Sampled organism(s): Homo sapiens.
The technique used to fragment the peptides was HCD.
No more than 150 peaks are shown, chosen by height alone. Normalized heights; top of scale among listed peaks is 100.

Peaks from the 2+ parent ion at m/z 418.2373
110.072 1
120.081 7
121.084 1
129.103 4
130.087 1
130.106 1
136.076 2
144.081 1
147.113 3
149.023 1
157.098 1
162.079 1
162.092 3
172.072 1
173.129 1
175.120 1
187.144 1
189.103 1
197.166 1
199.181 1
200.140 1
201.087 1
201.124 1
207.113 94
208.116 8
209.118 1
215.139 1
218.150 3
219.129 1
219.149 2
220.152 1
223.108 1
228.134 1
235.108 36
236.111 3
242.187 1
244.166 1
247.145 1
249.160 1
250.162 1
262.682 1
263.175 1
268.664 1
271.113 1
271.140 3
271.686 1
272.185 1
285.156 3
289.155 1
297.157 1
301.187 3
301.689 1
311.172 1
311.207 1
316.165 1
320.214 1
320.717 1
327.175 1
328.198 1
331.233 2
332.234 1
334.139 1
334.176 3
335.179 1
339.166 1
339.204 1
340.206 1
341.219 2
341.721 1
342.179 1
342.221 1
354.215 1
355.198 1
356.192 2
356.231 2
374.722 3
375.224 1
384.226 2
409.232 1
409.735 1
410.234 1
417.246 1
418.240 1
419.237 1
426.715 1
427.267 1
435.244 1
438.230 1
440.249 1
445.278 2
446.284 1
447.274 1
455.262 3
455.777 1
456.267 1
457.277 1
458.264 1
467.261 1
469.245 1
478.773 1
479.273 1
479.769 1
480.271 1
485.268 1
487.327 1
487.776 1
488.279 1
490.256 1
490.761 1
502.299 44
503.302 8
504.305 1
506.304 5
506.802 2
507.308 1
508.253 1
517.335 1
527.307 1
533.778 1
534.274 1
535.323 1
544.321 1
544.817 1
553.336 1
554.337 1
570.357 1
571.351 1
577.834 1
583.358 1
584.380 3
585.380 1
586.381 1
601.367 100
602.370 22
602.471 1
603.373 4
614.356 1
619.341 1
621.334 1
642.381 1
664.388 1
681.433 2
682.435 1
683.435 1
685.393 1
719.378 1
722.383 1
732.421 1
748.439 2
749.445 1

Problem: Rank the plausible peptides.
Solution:
#1 SFVGNLAK 90%
#2 SFVGNIAK 10%

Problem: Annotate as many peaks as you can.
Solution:
- Imm-F, 120.08
- Imm-F 13C, 121.08
- y1-H2O, 129.10
- y1-NH3, 130.09
- y1-H2O 13C, 130.11
- y1, 147.11
- internal VG, 157.10
- internal GN, 172.07
- y2-H2O, 200.14
- y2-NH3, 201.12
- a2, 207.11
- a2 13C, 208.12
- a2 13C2, 209.12
- y2, 218.15
- internal FV-CO, 219.15
- internal FV-CO 13C, 220.15
- internal NL, 228.13
- b2, 235.11
- b2 13C, 236.11
- internal FV, 247.15
- internal VGN, 271.14
- internal GNL, 285.16
- y6++, 301.19
- y6++ 13C, 301.69
- b3-H2O, 316.17
- y3, 331.23
- y3 13C, 332.23
- b3, 334.18
- b3 13C, 335.18
- internal GNLA, 356.19
- y7++, 374.72
- y7++ 13C, 375.22
- internal VGNL, 384.23
- precursor-H2O++, 409.23
- precursor-H2O++ 13C, 409.74
- precursor++, 418.24
- y4-H2O, 427.27
- y4, 445.28
- y4 13C, 446.28
- y5-NH3, 485.27
- y5, 502.30
- y5 13C, 503.30
- y5 13C2, 504.31
- y6, 601.37
- y6 13C, 602.37
- y6 13C2, 603.37
- y7, 748.44
- y7 13C, 749.45

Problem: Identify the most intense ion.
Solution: m/z 601.367 corresponds to y6, i.e. the last 6 residues (VGNLAK), charge 1+.